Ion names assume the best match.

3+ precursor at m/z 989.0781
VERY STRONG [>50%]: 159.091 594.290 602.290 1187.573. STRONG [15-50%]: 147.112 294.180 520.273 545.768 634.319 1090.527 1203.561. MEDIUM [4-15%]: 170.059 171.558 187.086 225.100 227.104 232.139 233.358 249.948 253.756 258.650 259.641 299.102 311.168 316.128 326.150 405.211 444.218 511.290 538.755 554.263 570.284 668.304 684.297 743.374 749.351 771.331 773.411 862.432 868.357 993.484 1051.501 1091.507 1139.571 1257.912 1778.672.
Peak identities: y1 147.112 | y2 294.180 | y4 520.273 | y5 634.319 | y6 749.351 | y7 862.432 | y8 993.484 | y9 1090.527 | y9^2 545.768 | y10 1187.573 | y10^2 594.290 | b6 771.331 | b14 1778.672 | y3-18 405.211 | b4-17^2 227.104 | b7-18 868.357 | internal EW 316.128 | internal PPMID 554.263 | internal PPMIDN 668.304 | imm. W 159.091
What it could be:
#1 KPEDWDDEM[+15.9949]DGEWEPPMIDNPEFK | strong
Molecular formula: C130H181N29O47S2; Calculated monoisotopic mass: 2964.2106 Da; Share of listed intensity explained: 63%; Bonds covered: 10 of 23; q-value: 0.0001; Precursor neutral mass: 2964.212 Da

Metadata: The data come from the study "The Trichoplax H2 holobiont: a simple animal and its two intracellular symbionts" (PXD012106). The sample material stems from Trichoplax sp. H2. Cleavage enzyme: trypsin. Spectra were recorded on Q Exactive using HCD fragmentation.